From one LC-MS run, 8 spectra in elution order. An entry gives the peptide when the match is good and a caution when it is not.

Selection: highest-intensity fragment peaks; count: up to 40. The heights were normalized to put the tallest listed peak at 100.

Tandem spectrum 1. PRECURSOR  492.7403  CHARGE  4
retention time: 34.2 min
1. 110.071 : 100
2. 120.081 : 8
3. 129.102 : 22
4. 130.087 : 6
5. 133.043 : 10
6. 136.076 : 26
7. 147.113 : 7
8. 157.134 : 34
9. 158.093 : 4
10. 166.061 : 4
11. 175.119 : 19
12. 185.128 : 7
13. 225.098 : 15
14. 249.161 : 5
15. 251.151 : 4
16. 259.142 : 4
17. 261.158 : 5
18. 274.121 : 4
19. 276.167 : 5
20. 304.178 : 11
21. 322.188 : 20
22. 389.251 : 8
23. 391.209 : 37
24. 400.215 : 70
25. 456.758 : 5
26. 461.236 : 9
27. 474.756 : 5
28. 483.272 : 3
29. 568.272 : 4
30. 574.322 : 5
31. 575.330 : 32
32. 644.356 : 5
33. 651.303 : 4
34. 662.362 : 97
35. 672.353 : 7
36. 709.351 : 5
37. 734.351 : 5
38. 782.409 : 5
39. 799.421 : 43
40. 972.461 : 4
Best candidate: not identified
A peptide near this m/z would explain some peaks: AIHSWLTR, charge 2, m/z 492.28; its peaks: y1 175.119, b2 185.128, y2 276.167, b3 322.188, y3 389.251, y4 575.330, y5 662.362, y6 799.421

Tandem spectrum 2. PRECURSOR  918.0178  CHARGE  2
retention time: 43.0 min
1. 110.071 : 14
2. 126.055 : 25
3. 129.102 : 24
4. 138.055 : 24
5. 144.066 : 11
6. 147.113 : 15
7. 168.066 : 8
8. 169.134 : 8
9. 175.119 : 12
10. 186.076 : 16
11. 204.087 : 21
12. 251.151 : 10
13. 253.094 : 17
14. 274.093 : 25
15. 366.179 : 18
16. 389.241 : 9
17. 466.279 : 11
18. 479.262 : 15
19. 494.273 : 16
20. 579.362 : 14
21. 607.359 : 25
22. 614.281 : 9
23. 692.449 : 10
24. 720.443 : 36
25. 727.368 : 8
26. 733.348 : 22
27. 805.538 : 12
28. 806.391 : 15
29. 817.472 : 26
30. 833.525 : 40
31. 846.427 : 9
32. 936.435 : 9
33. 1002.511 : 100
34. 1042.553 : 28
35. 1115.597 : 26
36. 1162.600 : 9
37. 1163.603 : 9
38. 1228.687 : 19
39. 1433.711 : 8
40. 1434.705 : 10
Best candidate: LKDHLLIPVSNSELEK
Estimated probability: 90%
Lower-ranked matches: none
Fragment assignments:
1. 110.071 : 14 imm H
2. 126.055 : 25 ?
3. 129.102 : 24 y1-H2O
4. 138.055 : 24 ?
5. 144.066 : 11 ?
6. 147.113 : 15 y1
7. 168.066 : 8 ?
8. 169.134 : 8 ?
9. 175.119 : 12 ?
10. 186.076 : 16 ?
11. 204.087 : 21 ?
12. 251.151 : 10 internal HL
13. 253.094 : 17 internal DH
14. 274.093 : 25 ?
15. 366.179 : 18 internal DHL
16. 389.241 : 9 y3
17. 466.279 : 11 a4
18. 479.262 : 15 internal DHLL
19. 494.273 : 16 b4
20. 579.362 : 14 a5
21. 607.359 : 25 b5
22. 614.281 : 9 internal PVSNSE
23. 692.449 : 10 a6
24. 720.443 : 36 b6
25. 727.368 : 8 ?
26. 733.348 : 22 ?
27. 805.538 : 12 ?
28. 806.391 : 15 y7
29. 817.472 : 26 ?
30. 833.525 : 40 b7
31. 846.427 : 9 ?
32. 936.435 : 9 ?
33. 1002.511 : 100 y9
34. 1042.553 : 28 ?
35. 1115.597 : 26 y10
36. 1162.600 : 9 ?
37. 1163.603 : 9 ?
38. 1228.687 : 19 y11
39. 1433.711 : 8 ?
40. 1434.705 : 10 ?

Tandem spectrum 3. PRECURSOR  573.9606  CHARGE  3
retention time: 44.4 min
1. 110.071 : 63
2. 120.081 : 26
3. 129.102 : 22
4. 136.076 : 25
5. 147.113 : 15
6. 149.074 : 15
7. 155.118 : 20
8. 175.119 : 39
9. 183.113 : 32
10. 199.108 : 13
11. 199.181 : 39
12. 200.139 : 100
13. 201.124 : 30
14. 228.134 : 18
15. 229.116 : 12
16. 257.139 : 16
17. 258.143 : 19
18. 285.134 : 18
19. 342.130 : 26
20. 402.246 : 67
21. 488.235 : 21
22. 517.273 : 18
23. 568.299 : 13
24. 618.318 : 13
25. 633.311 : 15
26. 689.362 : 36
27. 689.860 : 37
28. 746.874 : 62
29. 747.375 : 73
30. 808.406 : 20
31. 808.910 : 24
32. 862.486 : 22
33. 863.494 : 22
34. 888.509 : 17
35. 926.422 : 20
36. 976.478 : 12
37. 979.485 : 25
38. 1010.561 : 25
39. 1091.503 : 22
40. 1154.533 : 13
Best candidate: unidentified

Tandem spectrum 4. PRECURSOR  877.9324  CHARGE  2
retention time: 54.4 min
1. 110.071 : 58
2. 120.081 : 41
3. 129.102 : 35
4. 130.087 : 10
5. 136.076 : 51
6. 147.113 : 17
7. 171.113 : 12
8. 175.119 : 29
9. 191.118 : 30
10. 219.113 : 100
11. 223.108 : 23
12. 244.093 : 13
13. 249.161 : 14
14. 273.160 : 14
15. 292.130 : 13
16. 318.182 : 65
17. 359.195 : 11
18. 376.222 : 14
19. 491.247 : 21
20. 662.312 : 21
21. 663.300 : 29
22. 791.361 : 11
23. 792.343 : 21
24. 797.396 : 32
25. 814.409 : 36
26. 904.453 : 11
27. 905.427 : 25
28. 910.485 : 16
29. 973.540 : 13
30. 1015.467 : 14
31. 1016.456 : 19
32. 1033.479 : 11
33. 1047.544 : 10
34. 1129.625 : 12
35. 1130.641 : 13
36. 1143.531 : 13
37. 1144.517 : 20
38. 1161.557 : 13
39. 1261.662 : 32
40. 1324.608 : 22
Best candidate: IVMSYGAKNEEDRSR
Estimated probability: 75%
Lower-ranked matches: none
Fragment assignments:
1. 110.071 : 58 ?
2. 120.081 : 41 ?
3. 129.102 : 35 ?
4. 130.087 : 10 ?
5. 136.076 : 51 imm Y
6. 147.113 : 17 ?
7. 171.113 : 12 ?
8. 175.119 : 29 y1
9. 191.118 : 30 ?
10. 219.113 : 100 ?
11. 223.108 : 23 ?
12. 244.093 : 13 ?
13. 249.161 : 14 ?
14. 273.160 : 14 ?
15. 292.130 : 13 internal YGA
16. 318.182 : 65 ?
17. 359.195 : 11 ?
18. 376.222 : 14 ?
19. 491.247 : 21 ?
20. 662.312 : 21 y5
21. 663.300 : 29 ?
22. 791.361 : 11 y6
23. 792.343 : 21 ?
24. 797.396 : 32 ?
25. 814.409 : 36 ?
26. 904.453 : 11 ?
27. 905.427 : 25 ?
28. 910.485 : 16 ?
29. 973.540 : 13 ?
30. 1015.467 : 14 ?
31. 1016.456 : 19 y8-NH3
32. 1033.479 : 11 ?
33. 1047.544 : 10 ?
34. 1129.625 : 12 ?
35. 1130.641 : 13 ?
36. 1143.531 : 13 y10-H2O
37. 1144.517 : 20 y10-NH3
38. 1161.557 : 13 y10
39. 1261.662 : 32 ?
40. 1324.608 : 22 y11

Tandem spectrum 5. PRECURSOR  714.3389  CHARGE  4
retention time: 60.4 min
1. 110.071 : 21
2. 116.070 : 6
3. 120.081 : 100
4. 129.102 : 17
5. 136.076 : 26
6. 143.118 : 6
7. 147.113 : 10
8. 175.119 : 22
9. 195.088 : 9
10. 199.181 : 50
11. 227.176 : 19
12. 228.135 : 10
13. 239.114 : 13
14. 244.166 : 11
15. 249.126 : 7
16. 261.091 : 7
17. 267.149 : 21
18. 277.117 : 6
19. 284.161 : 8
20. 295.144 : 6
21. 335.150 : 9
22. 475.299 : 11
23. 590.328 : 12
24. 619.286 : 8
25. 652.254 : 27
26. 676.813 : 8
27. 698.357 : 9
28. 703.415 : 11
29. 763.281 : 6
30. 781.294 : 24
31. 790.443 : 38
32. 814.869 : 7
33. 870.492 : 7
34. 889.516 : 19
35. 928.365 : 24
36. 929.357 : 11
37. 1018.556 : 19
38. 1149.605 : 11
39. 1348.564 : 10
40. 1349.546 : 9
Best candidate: LILNYSPRDEEDEMMEVSLDATKR
Estimated probability: 90%
Lower-ranked matches: none
Fragment assignments:
1. 110.071 : 21 ?
2. 116.070 : 6 ?
3. 120.081 : 100 ?
4. 129.102 : 17 ?
5. 136.076 : 26 imm Y
6. 143.118 : 6 ?
7. 147.113 : 10 ?
8. 175.119 : 22 y1
9. 195.088 : 9 ?
10. 199.181 : 50 a2
11. 227.176 : 19 b2
12. 228.135 : 10 ?
13. 239.114 : 13 ?
14. 244.166 : 11 ?
15. 249.126 : 7 ?
16. 261.091 : 7 ?
17. 267.149 : 21 ?
18. 277.117 : 6 ?
19. 284.161 : 8 ?
20. 295.144 : 6 ?
21. 335.150 : 9 ?
22. 475.299 : 11 y4
23. 590.328 : 12 y5
24. 619.286 : 8 ?
25. 652.254 : 27 ?
26. 676.813 : 8 ?
27. 698.357 : 9 ?
28. 703.415 : 11 y6
29. 763.281 : 6 ?
30. 781.294 : 24 ?
31. 790.443 : 38 y7
32. 814.869 : 7 ?
33. 870.492 : 7 ?
34. 889.516 : 19 y8
35. 928.365 : 24 ?
36. 929.357 : 11 ?
37. 1018.556 : 19 y9
38. 1149.605 : 11 y10
39. 1348.564 : 10 ?
40. 1349.546 : 9 ?

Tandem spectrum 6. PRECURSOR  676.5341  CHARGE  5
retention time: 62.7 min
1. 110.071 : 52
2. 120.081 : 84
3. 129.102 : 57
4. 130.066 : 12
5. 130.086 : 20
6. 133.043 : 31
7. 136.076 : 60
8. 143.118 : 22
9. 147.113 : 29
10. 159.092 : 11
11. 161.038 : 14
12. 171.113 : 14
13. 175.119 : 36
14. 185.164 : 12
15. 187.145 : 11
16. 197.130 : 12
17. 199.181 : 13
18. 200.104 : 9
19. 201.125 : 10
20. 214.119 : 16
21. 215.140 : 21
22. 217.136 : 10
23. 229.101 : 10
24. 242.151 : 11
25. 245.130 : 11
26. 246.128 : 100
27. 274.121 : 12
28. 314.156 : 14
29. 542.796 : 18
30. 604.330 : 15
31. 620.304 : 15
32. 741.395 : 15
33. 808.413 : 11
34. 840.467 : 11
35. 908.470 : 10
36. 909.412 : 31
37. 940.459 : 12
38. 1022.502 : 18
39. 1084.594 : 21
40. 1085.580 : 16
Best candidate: not identified

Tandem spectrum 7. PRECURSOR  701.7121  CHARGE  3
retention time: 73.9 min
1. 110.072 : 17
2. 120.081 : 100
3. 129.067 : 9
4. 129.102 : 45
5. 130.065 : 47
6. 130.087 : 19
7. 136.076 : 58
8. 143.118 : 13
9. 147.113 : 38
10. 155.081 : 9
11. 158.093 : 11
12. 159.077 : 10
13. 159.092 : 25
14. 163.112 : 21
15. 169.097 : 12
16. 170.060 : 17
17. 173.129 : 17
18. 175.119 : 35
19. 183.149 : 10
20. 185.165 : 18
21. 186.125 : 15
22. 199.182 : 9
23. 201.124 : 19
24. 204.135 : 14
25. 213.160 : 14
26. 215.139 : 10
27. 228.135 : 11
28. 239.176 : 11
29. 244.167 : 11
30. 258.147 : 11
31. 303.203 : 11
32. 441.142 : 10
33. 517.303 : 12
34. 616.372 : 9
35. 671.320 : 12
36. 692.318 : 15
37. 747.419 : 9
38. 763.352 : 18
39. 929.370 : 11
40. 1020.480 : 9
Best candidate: no peptide assigned

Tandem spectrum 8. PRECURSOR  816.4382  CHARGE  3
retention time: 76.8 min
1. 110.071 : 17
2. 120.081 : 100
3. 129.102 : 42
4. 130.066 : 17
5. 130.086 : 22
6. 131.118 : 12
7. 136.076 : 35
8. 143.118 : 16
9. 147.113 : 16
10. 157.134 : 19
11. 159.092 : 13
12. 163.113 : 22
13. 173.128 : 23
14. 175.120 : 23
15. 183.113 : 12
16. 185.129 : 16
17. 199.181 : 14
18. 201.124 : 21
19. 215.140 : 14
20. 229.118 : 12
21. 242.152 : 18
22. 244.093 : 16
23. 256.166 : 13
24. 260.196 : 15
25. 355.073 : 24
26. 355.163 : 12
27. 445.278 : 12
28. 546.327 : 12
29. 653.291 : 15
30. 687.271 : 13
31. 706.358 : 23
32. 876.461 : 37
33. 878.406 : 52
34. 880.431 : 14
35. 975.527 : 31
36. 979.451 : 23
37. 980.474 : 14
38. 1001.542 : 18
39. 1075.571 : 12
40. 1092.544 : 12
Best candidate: IQGSGILQLFANLLTPQSSC[Carbamidomethyl]TAK
Estimated probability: 90%
Lower-ranked matches: none
Fragment assignments:
1. 110.071 : 17 ?
2. 120.081 : 100 imm F
3. 129.102 : 42 y1-H2O
4. 130.066 : 17 ?
5. 130.086 : 22 y1-NH3
6. 131.118 : 12 ?
7. 136.076 : 35 ?
8. 143.118 : 16 ?
9. 147.113 : 16 y1
10. 157.134 : 19 ?
11. 159.092 : 13 ?
12. 163.113 : 22 ?
13. 173.128 : 23 ?
14. 175.120 : 23 ?
15. 183.113 : 12 ?
16. 185.129 : 16 ?
17. 199.181 : 14 ?
18. 201.124 : 21 y2-NH3
19. 215.140 : 14 ?
20. 229.118 : 12 ?
21. 242.152 : 18 b2
22. 244.093 : 16 ?
23. 256.166 : 13 ?
24. 260.196 : 15 ?
25. 355.073 : 24 ?
26. 355.163 : 12 ?
27. 445.278 : 12 ?
28. 546.327 : 12 ?
29. 653.291 : 15 y6
30. 687.271 : 13 ?
31. 706.358 : 23 ?
32. 876.461 : 37 ?
33. 878.406 : 52 y8
34. 880.431 : 14 ?
35. 975.527 : 31 ?
36. 979.451 : 23 y9
37. 980.474 : 14 ?
38. 1001.542 : 18 ?
39. 1075.571 : 12 ?
40. 1092.544 : 12 y10

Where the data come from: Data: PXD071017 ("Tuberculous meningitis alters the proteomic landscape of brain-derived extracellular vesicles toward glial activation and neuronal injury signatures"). The specimen is from Oryctolagus cuniculus. The sample: material: brain-derived extracellular vesicles. Peptides were produced with trypsin as the protease. The mass spectrometer was Orbitrap Exploris 240.